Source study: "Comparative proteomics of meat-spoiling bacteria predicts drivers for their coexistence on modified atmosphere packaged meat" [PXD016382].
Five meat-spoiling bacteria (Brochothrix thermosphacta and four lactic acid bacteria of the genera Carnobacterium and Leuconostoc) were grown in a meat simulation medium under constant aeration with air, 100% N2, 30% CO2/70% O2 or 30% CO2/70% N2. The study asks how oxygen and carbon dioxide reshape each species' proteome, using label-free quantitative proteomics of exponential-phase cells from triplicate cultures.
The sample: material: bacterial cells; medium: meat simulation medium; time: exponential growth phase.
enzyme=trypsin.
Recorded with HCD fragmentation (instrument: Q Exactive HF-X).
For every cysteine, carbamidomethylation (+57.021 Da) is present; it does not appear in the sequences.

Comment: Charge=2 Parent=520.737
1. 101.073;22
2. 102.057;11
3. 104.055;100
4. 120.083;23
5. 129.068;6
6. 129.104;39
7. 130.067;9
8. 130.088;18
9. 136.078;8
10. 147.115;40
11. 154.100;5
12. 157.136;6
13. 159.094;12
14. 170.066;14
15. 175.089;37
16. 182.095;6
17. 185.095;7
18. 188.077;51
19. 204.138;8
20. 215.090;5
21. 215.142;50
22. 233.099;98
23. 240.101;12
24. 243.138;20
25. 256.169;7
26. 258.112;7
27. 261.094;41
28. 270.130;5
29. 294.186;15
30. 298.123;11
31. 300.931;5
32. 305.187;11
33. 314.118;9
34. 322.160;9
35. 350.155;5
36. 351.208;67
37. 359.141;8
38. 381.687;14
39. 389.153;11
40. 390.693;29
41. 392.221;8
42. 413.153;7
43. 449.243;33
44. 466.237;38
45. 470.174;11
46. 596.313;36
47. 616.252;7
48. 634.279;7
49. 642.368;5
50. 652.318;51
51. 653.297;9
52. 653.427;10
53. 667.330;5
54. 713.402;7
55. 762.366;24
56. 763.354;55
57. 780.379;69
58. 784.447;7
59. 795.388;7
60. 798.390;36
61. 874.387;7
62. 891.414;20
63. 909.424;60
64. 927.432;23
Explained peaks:
147.115,y1
294.186,y2
351.208,y3
466.237,y4
652.318,y5
780.379,y6
390.693,y6^2
909.424,y7
261.094,b2
389.153,b3
129.104,y1-H2O
130.088,y1-NH3
763.354,y6-NH3
891.414,y7-H2O
233.099,a2
240.101,internal EQ-H2O
258.112,internal EQ
359.141,internal WN[Deamidated]G
101.073,immonium Q
102.057,immonium E
104.055,immonium M
120.083,immonium F
159.094,immonium W
Candidate sequences:
1) MEQWN[Deamidated]GFK: 99%
Bond coverage: 7 of 7